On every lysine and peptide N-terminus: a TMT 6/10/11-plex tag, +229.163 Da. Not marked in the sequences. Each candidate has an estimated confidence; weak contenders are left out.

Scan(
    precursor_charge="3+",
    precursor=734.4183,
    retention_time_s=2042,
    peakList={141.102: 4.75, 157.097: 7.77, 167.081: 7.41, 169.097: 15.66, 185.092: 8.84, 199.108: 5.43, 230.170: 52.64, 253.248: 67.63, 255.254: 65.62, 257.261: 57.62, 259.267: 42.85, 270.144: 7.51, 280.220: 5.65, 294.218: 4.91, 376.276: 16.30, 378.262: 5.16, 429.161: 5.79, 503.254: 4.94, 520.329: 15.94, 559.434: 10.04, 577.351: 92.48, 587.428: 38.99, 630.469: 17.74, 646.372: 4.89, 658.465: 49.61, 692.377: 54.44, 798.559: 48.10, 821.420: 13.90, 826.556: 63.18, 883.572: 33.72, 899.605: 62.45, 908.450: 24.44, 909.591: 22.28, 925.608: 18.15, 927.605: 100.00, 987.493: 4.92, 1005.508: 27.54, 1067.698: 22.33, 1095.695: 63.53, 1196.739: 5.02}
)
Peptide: KAPATPATPSEN[Deamidated]GGSK
Confidence in the match: 99%
Mods: deamidation on N12; Chemical formula: C87[13C]12H164N21[15N]3O31; Calculated monoisotopic mass: 2200.2308 Da; Precursor error: +1.0 ppm; Cleavages seen: 13 of 15; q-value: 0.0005
Matched peaks: b5 = 927.605, y4 = 577.351, b7 = 1095.695, b4 = 826.556, a5 = 899.605, y5 = 692.377, intact tag = 230.170, b2 = 658.465, a4 = 798.559, b1 = 587.428, y8 = 1005.508, y7 = 908.450, a7 = 1067.698, b5-H2O = 909.591, a2 = 630.469, y1 = 376.276, y3 = 520.329, AP internal = 169.097, y6 = 821.420, a1 = 559.434, PS internal = 185.092, PS-CO internal = 157.097, PAT internal = 270.144, PS-H2O internal = 167.081, PSEN[Deamidated] internal = 429.161, TP internal = 199.108, b3^2 = 378.262, b8 = 1196.739, y8^2 = 503.254, y8-H2O = 987.493, b1^2 = 294.218, AP-CO internal = 141.102

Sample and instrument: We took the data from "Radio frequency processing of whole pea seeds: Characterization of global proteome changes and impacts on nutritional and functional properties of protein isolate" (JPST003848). The sample under study is from Lathyrus oleraceus subsp. oleraceus. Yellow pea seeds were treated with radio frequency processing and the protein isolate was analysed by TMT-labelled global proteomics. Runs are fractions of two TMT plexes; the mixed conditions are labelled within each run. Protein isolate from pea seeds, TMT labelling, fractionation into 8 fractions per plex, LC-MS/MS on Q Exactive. Enzyme: trypsin. Acquired on Q Exactive.